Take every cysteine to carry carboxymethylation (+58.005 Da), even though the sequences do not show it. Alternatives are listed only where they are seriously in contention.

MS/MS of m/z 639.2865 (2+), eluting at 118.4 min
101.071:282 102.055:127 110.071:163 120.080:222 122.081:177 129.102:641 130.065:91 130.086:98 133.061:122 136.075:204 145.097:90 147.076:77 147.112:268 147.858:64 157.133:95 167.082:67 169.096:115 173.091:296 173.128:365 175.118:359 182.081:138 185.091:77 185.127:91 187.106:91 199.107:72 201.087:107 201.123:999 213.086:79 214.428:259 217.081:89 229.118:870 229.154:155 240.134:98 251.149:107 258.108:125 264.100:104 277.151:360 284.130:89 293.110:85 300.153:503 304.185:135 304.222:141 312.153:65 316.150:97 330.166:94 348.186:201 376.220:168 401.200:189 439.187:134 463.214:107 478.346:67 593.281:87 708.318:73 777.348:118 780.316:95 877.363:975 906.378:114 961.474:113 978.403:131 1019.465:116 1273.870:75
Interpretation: DLATPGMEDSGGK
Estimated probability: 99%
Competing matches: n/a
Formula: C51H84N14O22S
Calculated mass: 1276.5605 Da
Precursor error: -1.6 ppm
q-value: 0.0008
From protein: Microtubule associated protein 1B (MAP1B, F6RH40)
Residues: 1722-1734
Species: Callithrix jacchus
Neutral mass: 1276.558 Da
Order taken from the database: D1-L2, G6-E8, S10-G12
Labelled peaks: 147.112 = y1, 348.186 = y4, 463.214 = y5, 780.316 = y8, 877.363 = y9, 439.187 = y9++, 978.403 = y10, 229.118 = b2, 300.153 = b3, 401.200 = b4, 129.102 = y1-H2O, 130.086 = y1-NH3, 187.106 = y2-NH3, 201.123 = a2, 102.055 = imm E

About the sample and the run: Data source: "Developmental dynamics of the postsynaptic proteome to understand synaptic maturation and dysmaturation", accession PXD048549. Species listed for the study: Callithrix jacchus and Mus musculus. Experimental condition: health: normal; time: adult; extract: postsynaptic density fraction. Proteins were cut into peptides with trypsin. Setup: Q Exactive HF-X, HCD.